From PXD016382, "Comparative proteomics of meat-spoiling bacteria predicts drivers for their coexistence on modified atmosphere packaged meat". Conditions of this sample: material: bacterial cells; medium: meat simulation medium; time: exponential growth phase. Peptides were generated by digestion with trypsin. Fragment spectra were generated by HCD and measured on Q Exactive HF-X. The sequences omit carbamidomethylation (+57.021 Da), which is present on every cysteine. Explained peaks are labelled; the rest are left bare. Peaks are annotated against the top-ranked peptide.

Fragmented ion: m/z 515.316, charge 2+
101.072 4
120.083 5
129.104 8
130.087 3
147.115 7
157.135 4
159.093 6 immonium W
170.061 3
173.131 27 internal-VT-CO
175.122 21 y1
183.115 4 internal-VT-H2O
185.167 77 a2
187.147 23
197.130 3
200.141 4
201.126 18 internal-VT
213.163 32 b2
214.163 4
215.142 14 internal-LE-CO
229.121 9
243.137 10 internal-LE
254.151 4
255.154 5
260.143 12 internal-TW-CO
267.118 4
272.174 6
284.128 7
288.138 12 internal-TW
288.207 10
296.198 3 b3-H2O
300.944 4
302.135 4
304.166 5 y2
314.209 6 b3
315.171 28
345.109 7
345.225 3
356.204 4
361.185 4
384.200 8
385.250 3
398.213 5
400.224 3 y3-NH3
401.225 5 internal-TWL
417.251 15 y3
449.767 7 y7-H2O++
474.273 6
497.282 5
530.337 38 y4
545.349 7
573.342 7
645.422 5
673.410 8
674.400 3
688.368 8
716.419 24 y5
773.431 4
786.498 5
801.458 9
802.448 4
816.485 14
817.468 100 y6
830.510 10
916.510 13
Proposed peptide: LVTWLLER, 99%
Elemental formula: C49H80N12O12
Theoretical neutral mass: 1028.6019 Da
Share of listed intensity explained: 60%
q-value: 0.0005
Source protein: ROK family protein (MX635_07115, A0AAW8R8Y7)
Residues: 46-53
Protein's organism: Carnobacterium divergens